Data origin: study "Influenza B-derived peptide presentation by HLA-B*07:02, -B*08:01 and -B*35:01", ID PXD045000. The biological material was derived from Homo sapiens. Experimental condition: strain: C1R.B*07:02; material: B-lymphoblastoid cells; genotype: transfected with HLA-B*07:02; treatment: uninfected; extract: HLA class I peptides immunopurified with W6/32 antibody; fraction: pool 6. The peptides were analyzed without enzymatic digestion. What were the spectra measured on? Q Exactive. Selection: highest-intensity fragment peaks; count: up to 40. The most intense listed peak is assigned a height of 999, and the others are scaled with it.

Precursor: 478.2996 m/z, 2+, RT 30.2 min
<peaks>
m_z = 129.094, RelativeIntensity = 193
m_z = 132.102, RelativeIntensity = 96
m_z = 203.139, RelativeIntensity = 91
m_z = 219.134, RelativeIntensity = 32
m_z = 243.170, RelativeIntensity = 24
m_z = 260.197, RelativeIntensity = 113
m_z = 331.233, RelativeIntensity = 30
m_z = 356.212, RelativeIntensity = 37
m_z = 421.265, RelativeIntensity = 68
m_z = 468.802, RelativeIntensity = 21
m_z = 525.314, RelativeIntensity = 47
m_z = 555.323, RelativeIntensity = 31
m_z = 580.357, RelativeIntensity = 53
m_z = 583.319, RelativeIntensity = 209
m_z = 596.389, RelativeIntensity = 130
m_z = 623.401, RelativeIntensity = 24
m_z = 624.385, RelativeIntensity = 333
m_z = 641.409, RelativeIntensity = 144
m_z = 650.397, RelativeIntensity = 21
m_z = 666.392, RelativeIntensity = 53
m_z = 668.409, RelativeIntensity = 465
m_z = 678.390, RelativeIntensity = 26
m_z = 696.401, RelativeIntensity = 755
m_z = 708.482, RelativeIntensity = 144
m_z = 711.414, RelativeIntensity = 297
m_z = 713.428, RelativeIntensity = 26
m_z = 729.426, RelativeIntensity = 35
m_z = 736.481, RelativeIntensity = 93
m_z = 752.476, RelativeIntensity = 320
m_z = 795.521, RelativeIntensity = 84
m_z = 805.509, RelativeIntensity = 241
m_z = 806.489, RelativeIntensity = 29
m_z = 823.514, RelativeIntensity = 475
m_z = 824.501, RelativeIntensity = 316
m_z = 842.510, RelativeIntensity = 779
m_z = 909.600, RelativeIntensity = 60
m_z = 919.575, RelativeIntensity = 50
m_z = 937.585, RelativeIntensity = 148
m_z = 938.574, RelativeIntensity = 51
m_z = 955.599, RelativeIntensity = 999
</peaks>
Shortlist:
* IPRESIKL (confidence 60%)
* IPRESLKL (confidence 40%)
Mass alone cannot separate the I and L versions.
Observed mass: 954.585 Da
Interpreted peaks for the first candidate: y1 = 132.102; y2 = 260.197; y7 = 842.510; b5 = 583.319; b6 = 696.401; b7 = 824.501; y2-NH3 = 243.170; b6-H2O = 678.390; b7-H2O = 806.489; a5 = 555.323; a6 = 668.409; parent = 955.599; int PRESIK = 711.414
Probable second peptide in the scan: GPRLTVKAL (2+, m/z 477.81): y2 = 203.139; y3 = 331.233; b5 = 525.314; b6 = 624.385; b7 = 752.476; b8 = 823.514